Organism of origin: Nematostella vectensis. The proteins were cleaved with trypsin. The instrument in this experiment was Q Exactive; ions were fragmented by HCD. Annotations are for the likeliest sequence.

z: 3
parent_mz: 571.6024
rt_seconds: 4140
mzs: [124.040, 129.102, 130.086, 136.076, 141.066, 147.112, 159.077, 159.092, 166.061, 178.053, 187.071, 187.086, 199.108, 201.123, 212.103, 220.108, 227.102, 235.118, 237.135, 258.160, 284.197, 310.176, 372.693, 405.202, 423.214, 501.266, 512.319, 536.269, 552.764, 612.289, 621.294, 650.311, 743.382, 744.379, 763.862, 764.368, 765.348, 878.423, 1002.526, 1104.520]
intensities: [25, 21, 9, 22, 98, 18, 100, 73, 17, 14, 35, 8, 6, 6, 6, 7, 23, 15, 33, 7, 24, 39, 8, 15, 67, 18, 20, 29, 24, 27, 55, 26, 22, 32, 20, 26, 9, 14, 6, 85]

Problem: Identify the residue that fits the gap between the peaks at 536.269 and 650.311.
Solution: The peaks are 114.042 apart, matching asparagine (N) with residue mass 114.043.

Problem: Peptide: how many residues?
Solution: It contains 14 residues.

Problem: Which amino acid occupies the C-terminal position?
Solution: K, lysine.

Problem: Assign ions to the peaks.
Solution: 147.11 -> y1; 310.18 -> y2; 536.27 -> y4; 650.31 -> y5; 765.35 -> y6; 878.42 -> y7; 1104.52 -> y9; 552.76 -> y9 2+; 621.29 -> y10 2+; 763.86 -> y12 2+; 187.07 -> b2; 129.10 -> y1-H2O; 130.09 -> y1-NH3; 612.29 -> y10-H2O 2+; 159.08 -> a2; 199.11 -> internal-PE-CO; 212.10 -> internal-NP; 227.10 -> internal-PE; 235.12 -> internal-HP; 237.14 -> internal-VH; 423.21 -> internal-WVH; 136.08 -> imm(Y); 159.09 -> imm(W); 764.37 -> y12 2+ isotope

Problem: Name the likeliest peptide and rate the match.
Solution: GEWVHPEIDNPEYK (prob. 0.99)

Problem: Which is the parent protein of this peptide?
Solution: Calreticulin (NEMVEDRAFT_v1g61368, A7RK57), residues 258 to 271.

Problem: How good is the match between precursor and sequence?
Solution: The m/z should be 571.6020 in theory, so the error is +0.7 ppm.